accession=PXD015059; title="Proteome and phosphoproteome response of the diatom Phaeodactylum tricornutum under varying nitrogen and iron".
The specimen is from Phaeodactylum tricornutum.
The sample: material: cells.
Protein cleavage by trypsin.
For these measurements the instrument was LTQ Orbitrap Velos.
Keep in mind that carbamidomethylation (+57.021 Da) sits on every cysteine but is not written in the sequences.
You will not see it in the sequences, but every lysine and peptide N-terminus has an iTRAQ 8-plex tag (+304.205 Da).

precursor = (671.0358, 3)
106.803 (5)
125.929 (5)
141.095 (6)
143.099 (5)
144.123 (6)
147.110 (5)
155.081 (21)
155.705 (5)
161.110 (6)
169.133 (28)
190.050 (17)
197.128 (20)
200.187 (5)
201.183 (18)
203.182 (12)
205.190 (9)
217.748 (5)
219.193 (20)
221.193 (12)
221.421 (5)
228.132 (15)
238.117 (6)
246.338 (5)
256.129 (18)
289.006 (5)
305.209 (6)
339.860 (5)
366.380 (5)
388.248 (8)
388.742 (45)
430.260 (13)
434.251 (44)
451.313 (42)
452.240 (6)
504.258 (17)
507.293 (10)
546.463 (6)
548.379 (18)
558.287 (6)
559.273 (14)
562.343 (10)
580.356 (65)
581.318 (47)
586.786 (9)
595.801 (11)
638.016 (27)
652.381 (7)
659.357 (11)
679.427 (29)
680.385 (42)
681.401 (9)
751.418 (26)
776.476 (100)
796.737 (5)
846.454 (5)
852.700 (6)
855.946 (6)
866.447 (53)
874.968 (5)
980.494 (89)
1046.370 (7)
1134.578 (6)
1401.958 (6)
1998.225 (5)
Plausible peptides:
#1 EFVADNPGTPVEK: near certain
Chemical formula: C76[13C]14H143N21[15N]2O28
Calculated monoisotopic mass: 2010.0883 Da
Explained intensity: 65%
Backbone bonds with an ion: 10 of 12
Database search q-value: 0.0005
Precursor neutral mass: 2010.086 Da
Order not fixed by the main ion series: P7-T9
Annotation: y4 = 776.476; b6 = 980.494; y2 = 580.356; b5 = 866.447; b2 = 581.318; y4(2+) = 388.742; b1 = 434.251; y1 = 451.313; b3 = 680.385; y3 = 679.427; int(PV-CO) = 169.133; b4 = 751.418; int(PG) = 155.081; int(PV) = 197.128; int(PGT) = 256.129; y5-H2O(2+) = 430.260; y2-H2O = 562.343; y7-H2O(2+) = 507.293; int(PGT-H2O) = 238.117; intact tag = 305.209